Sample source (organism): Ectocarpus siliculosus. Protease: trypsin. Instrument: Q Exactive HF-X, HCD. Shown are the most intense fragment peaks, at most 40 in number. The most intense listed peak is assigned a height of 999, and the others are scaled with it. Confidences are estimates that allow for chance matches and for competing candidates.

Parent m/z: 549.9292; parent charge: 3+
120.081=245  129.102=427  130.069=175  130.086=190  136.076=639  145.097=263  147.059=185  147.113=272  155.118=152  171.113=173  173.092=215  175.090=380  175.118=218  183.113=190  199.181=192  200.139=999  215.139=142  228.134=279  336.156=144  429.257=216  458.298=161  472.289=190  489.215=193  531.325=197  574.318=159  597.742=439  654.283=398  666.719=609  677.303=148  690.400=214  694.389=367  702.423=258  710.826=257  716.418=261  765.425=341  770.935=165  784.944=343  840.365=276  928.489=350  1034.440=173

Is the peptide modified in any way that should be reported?
Yes. Present: carbamidomethylation on C5 and carbamidomethylation on C10.

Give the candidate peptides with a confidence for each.
NIILC[Carbamidomethyl]GHYEC[Carbamidomethyl]GGVR
ID confidence: high
Not ruled out: none

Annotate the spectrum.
{"200.139": "a2", "136.076": "immonium Y", "597.742": "y10^2+", "654.283": "y11^2+", "228.134": "b2", "840.365": "y7", "710.826": "y12^2+", "175.118": "y1", "489.215": "y8^2+", "1034.440": "y9", "677.303": "y6"}
Apparently also in the isolation window: TAYAYTVVGR (2+, m/z 550.79): b2 173.092, b3 336.156, y5 531.325, y6 694.389, y7 765.425, y8 928.489